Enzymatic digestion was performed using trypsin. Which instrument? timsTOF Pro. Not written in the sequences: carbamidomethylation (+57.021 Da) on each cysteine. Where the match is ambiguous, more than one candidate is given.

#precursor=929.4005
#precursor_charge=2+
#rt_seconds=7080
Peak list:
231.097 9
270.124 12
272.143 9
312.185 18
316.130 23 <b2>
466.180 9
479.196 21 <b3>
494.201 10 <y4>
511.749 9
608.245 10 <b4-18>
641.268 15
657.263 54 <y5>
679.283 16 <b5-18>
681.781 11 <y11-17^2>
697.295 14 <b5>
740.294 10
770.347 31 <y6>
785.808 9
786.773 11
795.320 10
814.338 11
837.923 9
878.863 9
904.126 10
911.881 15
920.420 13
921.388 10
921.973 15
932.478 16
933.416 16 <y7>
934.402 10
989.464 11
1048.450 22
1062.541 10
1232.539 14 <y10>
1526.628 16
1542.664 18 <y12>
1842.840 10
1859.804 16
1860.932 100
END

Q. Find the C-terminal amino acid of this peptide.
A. The residue is arginine (R).

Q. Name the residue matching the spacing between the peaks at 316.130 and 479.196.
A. The gap comes to 163.066. The residue that fits is tyrosine (Y), residue mass 163.063.

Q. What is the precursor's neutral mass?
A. Neutral mass = 2 × (m/z − 1.00728) = 1856.786 Da.

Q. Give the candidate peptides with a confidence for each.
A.
  EWYFANNYIYDM[Oxidation]GR | 0.99

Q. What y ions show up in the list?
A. y4, y5, y6, y7, y10 and y12.

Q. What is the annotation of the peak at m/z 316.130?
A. That's b2 at m/z 316.130, in other words the first 2 residues (EW), charge 1+.

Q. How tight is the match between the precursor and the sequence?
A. theoretical_mz=929.3987; error=+2.0 ppm.

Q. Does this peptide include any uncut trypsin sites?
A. None.